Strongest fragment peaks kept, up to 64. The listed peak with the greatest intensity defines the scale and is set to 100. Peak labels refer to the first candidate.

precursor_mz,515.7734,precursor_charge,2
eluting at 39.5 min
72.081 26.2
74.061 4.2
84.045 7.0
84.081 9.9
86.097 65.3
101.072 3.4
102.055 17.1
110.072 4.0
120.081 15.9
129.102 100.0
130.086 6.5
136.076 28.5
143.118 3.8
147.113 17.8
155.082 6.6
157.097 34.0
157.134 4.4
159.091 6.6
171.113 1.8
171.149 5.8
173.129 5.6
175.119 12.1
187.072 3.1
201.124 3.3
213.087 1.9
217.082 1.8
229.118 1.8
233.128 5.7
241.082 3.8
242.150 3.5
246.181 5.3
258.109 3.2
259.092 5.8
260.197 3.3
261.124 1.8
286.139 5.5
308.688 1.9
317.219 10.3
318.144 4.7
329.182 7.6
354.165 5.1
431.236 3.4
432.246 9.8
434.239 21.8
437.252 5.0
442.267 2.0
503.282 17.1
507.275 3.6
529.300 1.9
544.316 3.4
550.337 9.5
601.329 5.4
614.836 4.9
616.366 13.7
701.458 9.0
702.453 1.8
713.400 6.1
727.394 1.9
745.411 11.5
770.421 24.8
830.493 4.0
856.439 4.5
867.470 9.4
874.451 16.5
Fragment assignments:
ion	m/z
y1+	175.119
y3+	437.252
y4+	550.337
y5+	713.400
y6+	770.421
y7+	867.470
y7++	434.239
b2+	261.124
b3+	318.144
b7+	856.439
a2+	233.128
immonium V	72.081
immonium L/I	86.097
immonium Y	136.076
Putative peptide: YPGYIYVR
Chance of being right: 98%
Modified residues: none
Chemical formula: C51H71N11O12
Calculated monoisotopic mass: 1029.5284 Da
Error: +3.8 ppm
Protein match: Transcription termination/antitermination protein NusG (nusG, Q0RRT7)
Location: 174-181
Taxon: Frankia alni
Measured neutral mass: 1029.532 Da

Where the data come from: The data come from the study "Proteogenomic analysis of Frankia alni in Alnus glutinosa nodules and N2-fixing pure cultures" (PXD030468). The biological material was derived from Frankia alni. Protein cleavage by trypsin. Note that the instrument was Q Exactive HF.